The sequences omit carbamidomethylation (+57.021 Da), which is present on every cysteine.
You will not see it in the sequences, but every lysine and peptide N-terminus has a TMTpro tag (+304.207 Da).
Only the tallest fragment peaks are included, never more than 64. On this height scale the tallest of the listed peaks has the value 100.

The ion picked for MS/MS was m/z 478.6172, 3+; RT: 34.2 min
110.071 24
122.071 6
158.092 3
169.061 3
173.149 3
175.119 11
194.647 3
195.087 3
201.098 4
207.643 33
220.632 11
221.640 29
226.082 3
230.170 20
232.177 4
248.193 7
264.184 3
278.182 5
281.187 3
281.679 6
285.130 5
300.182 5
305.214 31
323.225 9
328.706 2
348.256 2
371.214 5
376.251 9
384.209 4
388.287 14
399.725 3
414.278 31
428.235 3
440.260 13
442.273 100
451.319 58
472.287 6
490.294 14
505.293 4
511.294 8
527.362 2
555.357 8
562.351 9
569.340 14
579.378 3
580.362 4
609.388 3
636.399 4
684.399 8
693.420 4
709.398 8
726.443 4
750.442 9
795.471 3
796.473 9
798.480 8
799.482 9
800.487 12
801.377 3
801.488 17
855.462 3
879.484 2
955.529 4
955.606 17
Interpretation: HLEGGGQK [high, 99%]
PTMs: only the fixed ones; Molecular formula: C50[13C]14H106N14[15N]4O18; Precursor mass error: +1.0 ppm; Matched intensity: 51%; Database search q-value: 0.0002; Taxon: Mus musculus; Neutral mass: 1432.830 Da; Order taken from the database: none
Assignments:
110.071 24 H immonium
122.071 6 n/a
158.092 3 n/a
169.061 3 n/a
173.149 3 n/a
175.119 11 n/a
194.647 3 n/a
195.087 3 n/a
201.098 4 n/a
207.643 33 n/a
220.632 11 n/a
221.640 29 b1^2
226.082 3 n/a
230.170 20 n/a
232.177 4 n/a
248.193 7 n/a
264.184 3 n/a
278.182 5 b2^2
281.187 3 n/a
281.679 6 y2-17^2
285.130 5 n/a
300.182 5 n/a
305.214 31 intact tag
323.225 9 n/a
328.706 2 n/a
348.256 2 n/a
371.214 5 b4^2
376.251 9 n/a
384.209 4 n/a
388.287 14 n/a
399.725 3 b5^2
414.278 31 a1
428.235 3 b6^2
440.260 13 n/a
442.273 100 b1
451.319 58 y1
472.287 6 n/a
490.294 14 n/a
505.293 4 n/a
511.294 8 n/a
527.362 2 a2
555.357 8 b2
562.351 9 y2-17
569.340 14 n/a
579.378 3 y2
580.362 4 n/a
609.388 3 n/a
636.399 4 y3
684.399 8 b3
693.420 4 y4
709.398 8 n/a
726.443 4 n/a
750.442 9 y5
795.471 3 n/a
796.473 9 n/a
798.480 8 n/a
799.482 9 n/a
800.487 12 n/a
801.377 3 n/a
801.488 17 n/a
855.462 3 b6
879.484 2 y6
955.529 4 n/a
955.606 17 n/a

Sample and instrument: Source species: Mus musculus. The digest was prepared with trypsin. Acquired on Orbitrap Fusion Lumos.